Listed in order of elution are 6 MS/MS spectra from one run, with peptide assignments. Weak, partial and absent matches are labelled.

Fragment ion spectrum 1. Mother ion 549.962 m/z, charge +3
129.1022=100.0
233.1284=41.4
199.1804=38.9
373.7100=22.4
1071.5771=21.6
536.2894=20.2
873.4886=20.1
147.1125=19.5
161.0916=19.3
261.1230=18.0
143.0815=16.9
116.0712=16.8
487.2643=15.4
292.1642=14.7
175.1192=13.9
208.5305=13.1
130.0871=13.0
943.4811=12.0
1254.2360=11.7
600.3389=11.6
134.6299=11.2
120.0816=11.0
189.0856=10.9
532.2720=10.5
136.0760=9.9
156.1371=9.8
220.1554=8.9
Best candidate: STPYKPIDDRITNK (highly likely, 90%)
Mods: none | Elemental formula: C72H118N20O24 | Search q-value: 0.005 | From protein: ATPase family gene 2 protein homolog A (AFG2A, Q8NB90)
Peak identities: 129.1022 -> y1-H2O+; 373.7100 -> y6++; 1071.5771 -> y9+; 536.2894 -> y9++; 147.1125 -> y1+; 161.0916 -> a2+; 487.2643 -> y12+++; 130.0871 -> y1-NH3+; 600.3389 -> y10++; 189.0856 -> b2+; 136.0760 -> immonium Y

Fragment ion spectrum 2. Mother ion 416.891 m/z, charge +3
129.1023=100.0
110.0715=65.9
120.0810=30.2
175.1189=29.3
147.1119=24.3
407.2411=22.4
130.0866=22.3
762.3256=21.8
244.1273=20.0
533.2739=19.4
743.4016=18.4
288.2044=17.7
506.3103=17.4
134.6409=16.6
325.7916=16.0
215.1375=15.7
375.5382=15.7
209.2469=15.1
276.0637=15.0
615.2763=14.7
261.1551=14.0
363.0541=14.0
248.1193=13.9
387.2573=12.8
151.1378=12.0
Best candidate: no reliable match

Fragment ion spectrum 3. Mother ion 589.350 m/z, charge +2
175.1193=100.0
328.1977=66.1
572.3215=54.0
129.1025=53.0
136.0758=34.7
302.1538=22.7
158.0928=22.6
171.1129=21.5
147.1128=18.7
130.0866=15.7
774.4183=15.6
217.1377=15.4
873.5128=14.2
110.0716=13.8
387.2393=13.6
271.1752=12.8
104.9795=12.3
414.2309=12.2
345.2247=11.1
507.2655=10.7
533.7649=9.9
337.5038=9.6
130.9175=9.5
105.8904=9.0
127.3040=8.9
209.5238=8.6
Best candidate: not identified

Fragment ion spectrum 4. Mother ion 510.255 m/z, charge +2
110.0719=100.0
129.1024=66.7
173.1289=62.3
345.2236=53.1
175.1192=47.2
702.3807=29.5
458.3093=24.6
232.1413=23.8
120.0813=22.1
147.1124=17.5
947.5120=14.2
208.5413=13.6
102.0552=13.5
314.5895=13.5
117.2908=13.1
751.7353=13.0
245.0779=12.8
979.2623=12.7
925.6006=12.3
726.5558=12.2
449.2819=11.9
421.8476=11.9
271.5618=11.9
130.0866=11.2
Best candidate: ESTDEILGR (highly likely, 90%)
Mods: none | Elemental formula: C41H70N12O18 | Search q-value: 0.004 | From protein: Rab3 GTPase-activating protein catalytic subunit (RAB3GAP1, Q15042)
Peak identities: 345.2236 -> y3+; 175.1192 -> y1+; 702.3807 -> y6+; 458.3093 -> y4+; 232.1413 -> y2+; 102.0552 -> a1+

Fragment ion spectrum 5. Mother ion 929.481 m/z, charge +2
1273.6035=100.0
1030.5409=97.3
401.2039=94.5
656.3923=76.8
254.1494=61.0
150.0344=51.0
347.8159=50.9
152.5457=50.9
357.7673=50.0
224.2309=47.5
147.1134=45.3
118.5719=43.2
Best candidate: ASIEIANESGETPLDIAK (more likely than not, 80%); another sequence or form (less likely, 20%)
Peak identities: 1273.6035 -> y12+; 1030.5409 -> y10+; 401.2039 -> b4+; 656.3923 -> y6+; 254.1494 -> b3-H2O+; 147.1134 -> y1+

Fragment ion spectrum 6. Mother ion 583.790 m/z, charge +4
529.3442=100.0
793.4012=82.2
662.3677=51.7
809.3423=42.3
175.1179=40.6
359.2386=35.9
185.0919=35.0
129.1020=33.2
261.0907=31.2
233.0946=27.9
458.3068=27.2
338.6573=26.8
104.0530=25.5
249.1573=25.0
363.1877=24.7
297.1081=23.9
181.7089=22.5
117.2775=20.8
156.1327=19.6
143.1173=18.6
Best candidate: none found

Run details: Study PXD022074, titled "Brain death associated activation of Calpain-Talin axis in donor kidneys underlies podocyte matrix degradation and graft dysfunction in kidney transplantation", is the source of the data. Source species: Homo sapiens. Conditions of this sample: run type: fraction series; material: kidney cortex biopsy, pooled; fraction: gel slice 07. Proteins were cut into peptides with trypsin. The instrument was Q Exactive HF.